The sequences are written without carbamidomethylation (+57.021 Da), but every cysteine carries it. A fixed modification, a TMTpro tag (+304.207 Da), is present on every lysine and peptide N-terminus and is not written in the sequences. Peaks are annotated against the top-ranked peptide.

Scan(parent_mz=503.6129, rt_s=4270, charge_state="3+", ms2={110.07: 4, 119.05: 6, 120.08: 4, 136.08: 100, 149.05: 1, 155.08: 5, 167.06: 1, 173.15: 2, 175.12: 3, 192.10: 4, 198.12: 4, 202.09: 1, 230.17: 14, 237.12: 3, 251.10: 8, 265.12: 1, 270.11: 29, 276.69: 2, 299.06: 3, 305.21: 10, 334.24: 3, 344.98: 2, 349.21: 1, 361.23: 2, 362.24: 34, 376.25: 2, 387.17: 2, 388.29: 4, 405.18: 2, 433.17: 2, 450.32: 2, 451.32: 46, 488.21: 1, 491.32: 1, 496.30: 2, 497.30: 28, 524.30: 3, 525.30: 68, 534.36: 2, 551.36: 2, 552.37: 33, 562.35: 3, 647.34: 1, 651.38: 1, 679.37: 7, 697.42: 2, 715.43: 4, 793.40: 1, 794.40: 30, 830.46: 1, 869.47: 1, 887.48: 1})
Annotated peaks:
ion	m/z
y1	451.32
y2	552.37
y2^2	276.69
y3	715.43
y4	830.46
y5	887.48
b1	362.24
b2	525.30
b4	679.37
b5	794.40
y2-18	534.36
y3-18	697.42
y3-18^2	349.21
y5-18	869.47
a1	334.24
a2	497.30
a4	651.38
int(PG)	155.08
int(YT-28)	237.12
int(YT)	265.12
int(PGD)	270.11
int(YPGD)	433.17
Imm-Y	136.08
intact tag	305.21
Leading candidate: GYPGDYTK (confidence 99%)
Precursor error: +0.1 ppm; Explained intensity: 83%; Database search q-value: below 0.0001; Protein: Trifunctional purine biosynthetic protein adenosine-3 (GART, P22102)

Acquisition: Biological source: Homo sapiens. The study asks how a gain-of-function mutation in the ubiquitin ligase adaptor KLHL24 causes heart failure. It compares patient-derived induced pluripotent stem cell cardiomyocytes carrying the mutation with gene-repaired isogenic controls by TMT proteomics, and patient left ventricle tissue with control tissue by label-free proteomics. Protein cleavage by trypsin. Instrument used: Orbitrap Exploris 480. Fragmentation used: HCD.